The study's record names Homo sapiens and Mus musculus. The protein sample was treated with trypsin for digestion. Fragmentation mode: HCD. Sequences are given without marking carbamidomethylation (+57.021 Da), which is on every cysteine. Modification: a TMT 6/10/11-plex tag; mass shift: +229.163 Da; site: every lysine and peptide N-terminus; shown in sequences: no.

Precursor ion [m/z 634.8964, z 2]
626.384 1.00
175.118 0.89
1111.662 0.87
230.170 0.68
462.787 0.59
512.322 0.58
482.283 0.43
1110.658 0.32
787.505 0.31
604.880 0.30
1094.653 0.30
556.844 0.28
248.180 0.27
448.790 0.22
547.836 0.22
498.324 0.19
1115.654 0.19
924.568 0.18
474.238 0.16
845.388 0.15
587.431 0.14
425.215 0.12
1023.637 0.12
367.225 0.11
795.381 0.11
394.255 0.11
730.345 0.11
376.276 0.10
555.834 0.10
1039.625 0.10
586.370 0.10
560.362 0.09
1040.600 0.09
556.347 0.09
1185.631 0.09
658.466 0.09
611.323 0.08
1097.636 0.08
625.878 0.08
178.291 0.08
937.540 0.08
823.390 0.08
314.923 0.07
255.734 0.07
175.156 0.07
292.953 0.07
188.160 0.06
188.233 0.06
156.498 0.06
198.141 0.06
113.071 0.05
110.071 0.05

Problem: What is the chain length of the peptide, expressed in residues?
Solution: Number of residues: 7.

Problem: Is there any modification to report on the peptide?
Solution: No, there is none to report.

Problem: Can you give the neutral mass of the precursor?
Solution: First m/z − 1.00728, then × 2: 1267.778 Da.

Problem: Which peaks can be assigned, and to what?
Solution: {"p-NH3++": 626.384, "y1": 175.118, "whole tag": 230.170, "b4++": 462.787, "b5++": 512.322, "y4": 482.283, "b3": 787.505, "b6++": 547.836, "b4": 924.568, "b1": 587.431, "b5": 1023.637, "b2": 658.466, "y5": 611.323, "immonium H": 110.071}

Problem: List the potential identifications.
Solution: KAEHVAR (prob. 98%)

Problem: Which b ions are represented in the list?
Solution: b1, b2, b3, b4, b5 and b6.

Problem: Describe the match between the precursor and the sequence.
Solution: Error +1.3 ppm vs. calculated m/z 634.8956.